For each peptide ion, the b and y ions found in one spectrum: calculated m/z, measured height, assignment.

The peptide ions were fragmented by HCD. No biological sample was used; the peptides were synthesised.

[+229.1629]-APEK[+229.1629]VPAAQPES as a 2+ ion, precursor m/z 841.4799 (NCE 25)
235.092(100) [y2]
301.207(1500) [b1]
332.145(2500) [y3]
460.204(300) [y4]
527.303(300) [b3]
576.363(600) [b7^2]
611.882(900) [b8^2]
675.911(10000) [b9^2]
691.380(500) [y11^2]
699.331(1000) [y7]
724.437(200) [b10^2]
788.959(2400) [b11^2]
798.399(100) [y8]
884.561(200) [b4]
983.629(1000) [b5]
1151.719(100) [b7]
1155.657(100) [y9]
1222.756(300) [b8]
1350.815(900) [b9]
1381.752(400) [y11]

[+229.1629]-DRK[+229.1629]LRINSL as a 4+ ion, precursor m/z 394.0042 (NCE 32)
132.102(10000) [y1]
219.134(2354) [y2]
251.153(2646) [b2^2]
286.857(588) [b3^3]
324.552(883) [b4^3]
345.197(4412) [b1]
358.227(883) [y6^2]
376.585(2354) [b5^3]
410.273(4119) [y8^3]
414.280(5000) [b6^3]
452.294(5293) [b7^3]
481.305(3235) [b8^3]
486.324(588) [b4^2]
536.856(1177) [y7^2]
602.362(588) [y5]
715.446(883) [y6]

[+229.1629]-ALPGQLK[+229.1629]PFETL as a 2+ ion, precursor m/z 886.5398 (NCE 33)
233.150(100) [y2]
301.207(5601) [b1]
414.291(10000) [b2]
511.344(100) [b3]
568.366(200) [b4]
583.887(6099) [b7^2]
606.313(1200) [y5]
632.413(300) [b8^2]
679.898(1300) [y10^2]
696.424(900) [b5]
705.947(1300) [b9^2]
736.440(500) [y11^2]
770.469(3701) [b10^2]
809.508(800) [b6]
820.992(2200) [b11^2]
963.571(1000) [y6]
1076.655(500) [y7]
1166.766(700) [b7]
1204.714(100) [y8]
1261.735(300) [y9]
1358.788(3601) [y10]
1471.872(400) [y11]

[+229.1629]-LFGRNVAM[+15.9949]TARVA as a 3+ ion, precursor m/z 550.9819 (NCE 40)
189.123(1700) [y2]
343.254(5098) [b1]
345.224(900) [y3]
352.226(5601) [b4^2]
409.248(2600) [b5^2]
416.262(10000) [y4]
458.782(2200) [b6^2]
490.323(3401) [b2]
494.301(4099) [b7^2]
517.309(5000) [y5]
547.344(2700) [b3]
567.818(1100) [b8^2]
618.342(1300) [b9^2]
653.861(600) [b10^2]
654.846(700) [y12^2]
664.345(800) [y6]
735.382(1000) [y7]
834.450(400) [y8]
987.594(300) [b7]

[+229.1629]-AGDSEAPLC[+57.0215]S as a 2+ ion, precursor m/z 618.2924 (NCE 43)
106.050(400) [y1]
266.081(3999) [y2]
301.207(1000) [b1]
358.229(300) [b2]
379.165(200) [y3]
473.256(5000) [b3]
476.217(500) [y4]
560.288(2200) [b4]
689.330(10000) [b5]
760.367(6802) [b6]
857.420(1000) [b7]
970.504(200) [b8]

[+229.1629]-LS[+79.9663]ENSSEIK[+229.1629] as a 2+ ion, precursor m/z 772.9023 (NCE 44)
343.254(4399) [b1]
376.276(10000) [y1]
489.360(3899) [y2]
618.402(1100) [y3]
705.434(1000) [y4]
792.466(900) [y5]
906.509(400) [y6]
1035.552(300) [y7]

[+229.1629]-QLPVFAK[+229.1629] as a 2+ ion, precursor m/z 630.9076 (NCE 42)
358.229(10000) [b1]
376.276(2300) [y1]
447.313(2000) [y2]
471.313(3501) [b2]
568.366(300) [b3]
594.381(2500) [y3]
667.434(700) [b4]
693.450(500) [y4]
790.502(3501) [y5]
814.502(400) [b5]
885.540(100) [b6]
903.586(700) [y6]

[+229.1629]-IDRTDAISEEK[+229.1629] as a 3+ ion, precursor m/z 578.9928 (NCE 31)
376.276(909) [y1]
415.732(10000) [b5^2]
451.251(909) [b6^2]
505.318(1818) [y2]
507.793(909) [b7^2]
615.830(1818) [b9^2]
634.361(909) [y3]
639.349(1818) [y9^2]
721.393(2727) [y4]
905.514(3635) [y6]

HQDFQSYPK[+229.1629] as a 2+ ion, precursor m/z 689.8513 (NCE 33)
266.125(4500) [b2]
376.276(3401) [y1]
381.152(2000) [b3]
473.328(10000) [y2]
528.220(1200) [b4]
621.322(600) [y8^2]
636.392(2000) [y3]
656.279(1000) [b5]
723.424(3401) [y4]
743.311(700) [b6]
851.482(1700) [y5]
998.551(1100) [y6]
1113.578(3101) [y7]

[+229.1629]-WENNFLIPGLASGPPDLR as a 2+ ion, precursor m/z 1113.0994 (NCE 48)
175.119(4700) [y1]
288.203(10000) [y2]
403.230(100) [y3]
416.250(2700) [b1]
545.292(2000) [b2]
597.336(400) [y5]
654.357(300) [y6]
659.335(1600) [b3]
741.389(200) [y7]
773.378(2900) [b4]
920.446(1200) [b5]
1033.530(400) [b6]
1079.584(500) [y11]

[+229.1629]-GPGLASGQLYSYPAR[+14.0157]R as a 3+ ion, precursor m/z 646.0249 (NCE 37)
175.119(10000) [y1]
257.166(3899) [y4^2]
287.192(3101) [b1]
338.698(1700) [y5^2]
441.266(2700) [b3]
463.746(1700) [y7^2]
513.326(2900) [y4]
520.288(700) [y8^2]
554.350(5801) [b4]
625.387(5898) [b5]
676.389(800) [y5]
712.419(2500) [b6]
748.404(1100) [y13^2]
763.421(2700) [y6]
769.441(2700) [b7]
825.442(400) [y15^2]
881.478(2500) [b15^2]
897.499(5000) [b8]
926.484(800) [y7]
1010.583(2000) [b9]

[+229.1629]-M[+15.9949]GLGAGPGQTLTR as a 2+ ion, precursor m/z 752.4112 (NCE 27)
175.119(10000) [y1]
276.167(1300) [y2]
377.206(9902) [b1]
389.251(1500) [y3]
434.227(2100) [b2]
490.298(1400) [y4]
547.311(6899) [b3]
604.333(2600) [b4]
675.370(5498) [b5]
732.391(5298) [b6]
772.431(3501) [y7]
829.444(4700) [b7]
900.490(3101) [y9]
957.511(7798) [y10]
1070.595(1400) [y11]
1127.617(5098) [y12]